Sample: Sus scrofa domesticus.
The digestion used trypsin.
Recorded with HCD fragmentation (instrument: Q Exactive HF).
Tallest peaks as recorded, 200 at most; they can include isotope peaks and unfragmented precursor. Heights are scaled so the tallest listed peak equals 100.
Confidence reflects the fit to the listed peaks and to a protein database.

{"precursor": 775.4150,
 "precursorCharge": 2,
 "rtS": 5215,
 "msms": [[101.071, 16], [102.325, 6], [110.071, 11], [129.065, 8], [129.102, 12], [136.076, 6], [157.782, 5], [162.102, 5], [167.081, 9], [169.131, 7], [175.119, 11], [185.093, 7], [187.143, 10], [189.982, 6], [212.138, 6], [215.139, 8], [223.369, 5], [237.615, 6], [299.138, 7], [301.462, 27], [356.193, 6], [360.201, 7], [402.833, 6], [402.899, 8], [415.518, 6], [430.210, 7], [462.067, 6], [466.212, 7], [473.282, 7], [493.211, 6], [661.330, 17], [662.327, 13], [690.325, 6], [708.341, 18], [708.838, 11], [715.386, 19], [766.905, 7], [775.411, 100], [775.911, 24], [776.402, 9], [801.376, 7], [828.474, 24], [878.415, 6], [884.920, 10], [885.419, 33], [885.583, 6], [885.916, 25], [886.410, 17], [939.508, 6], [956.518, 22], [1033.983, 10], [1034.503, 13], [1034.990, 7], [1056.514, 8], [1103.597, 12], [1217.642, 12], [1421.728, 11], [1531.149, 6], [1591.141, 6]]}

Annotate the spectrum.
y(1)+ at 175.119 | y(3)+ at 360.201 | y(4)+ at 473.282 | y(6)+ at 715.386 | y(7)+ at 828.474 | y(8)+ at 956.518 | y(9)+ at 1103.597 | y(10)+ at 1217.642 | y(12)+ at 1421.728 | y(8)-NH3+ at 939.508 | b(4)-NH3+ at 430.210 | parent-NH3++ at 766.905 | parent++ at 775.411 | internal QLN at 356.193 | internal GFNF at 466.212 | immonium Q at 101.071 | parent++ 13C at 775.911

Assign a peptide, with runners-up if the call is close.
KGFNFQLNQLQGR 99%

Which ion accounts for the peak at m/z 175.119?
That peak, m/z 175.119, is y(1)+: the last residue (R), charge 1+.

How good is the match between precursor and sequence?
Using the theoretical m/z of 775.4153, one obtains an error of -0.4 ppm.

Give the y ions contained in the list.
y1, y3, y4, y6, y7, y8, y9, y10 and y12.

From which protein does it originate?
Lactotransferrin (LTF, P14632), residues 115 to 127; the same sequence is also encoded elsewhere (other genes: 4).